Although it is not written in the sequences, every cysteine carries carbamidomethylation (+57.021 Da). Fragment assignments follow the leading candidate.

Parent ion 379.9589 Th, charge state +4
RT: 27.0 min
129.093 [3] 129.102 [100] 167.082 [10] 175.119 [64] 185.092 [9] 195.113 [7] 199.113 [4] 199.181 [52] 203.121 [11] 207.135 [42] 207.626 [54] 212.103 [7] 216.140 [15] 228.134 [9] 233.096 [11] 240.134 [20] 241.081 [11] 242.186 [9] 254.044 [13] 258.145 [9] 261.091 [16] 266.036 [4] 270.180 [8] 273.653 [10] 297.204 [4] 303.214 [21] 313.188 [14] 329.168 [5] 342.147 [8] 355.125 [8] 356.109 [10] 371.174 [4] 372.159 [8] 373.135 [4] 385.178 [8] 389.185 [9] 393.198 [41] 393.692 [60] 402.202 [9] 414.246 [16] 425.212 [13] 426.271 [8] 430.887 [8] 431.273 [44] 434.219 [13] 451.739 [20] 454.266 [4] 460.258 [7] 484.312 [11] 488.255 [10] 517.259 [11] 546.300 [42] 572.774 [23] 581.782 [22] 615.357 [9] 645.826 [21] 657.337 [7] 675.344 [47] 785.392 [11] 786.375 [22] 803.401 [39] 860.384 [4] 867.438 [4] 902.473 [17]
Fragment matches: 175.119 y(1) +R; 303.214 y(2) +K; 431.273 y(3) +Q; 216.140 y(3) 2+; 546.300 y(4) +D; 273.653 y(4) 2+; 675.344 y(5) +E; 803.401 y(6) +Q; 402.202 y(6) 2+; 902.473 y(7) +V; 451.739 y(7) 2+; 517.259 y(8) 2+ +M; 581.782 y(9) 2+ +E; 645.826 y(10) 2+ +K; 430.887 y(10) 3+; 484.312 b(4); 615.357 b(5) +M; 414.246 y(3)-NH3; 207.626 y(3)-NH3 2+; 657.337 y(5)-H2O; 329.168 y(5)-H2O 2+; 785.392 y(6)-H2O; 786.375 y(6)-NH3; 393.198 y(6)-H2O 2+; 393.692 y(6)-NH3 2+; 572.774 y(9)-H2O 2+; 199.181 a(2); 228.134 internal VQ; 233.096 internal EM-CO; 240.134 internal KE-H2O; 242.186 internal IK; 258.145 internal KE; 261.091 internal EM; 355.125 internal QED-H2O; 371.174 internal KEM-H2O; 373.135 internal QED; 389.185 internal KEM; 488.255 internal KEMV
Matches:
  LIKEMVQEDQKR (confident)
Modified residues: none
Elemental formula: C64H113N19O21S
Monoisotopic mass: 1515.8079 Da
Mass error: -0.9 ppm
Cleavages seen: 10 of 11
Observed mass: 1515.806 Da
Order taken from the database: none

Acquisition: Origin (species): Homo sapiens. Proteolysis: trypsin. Fragmentation | HCD.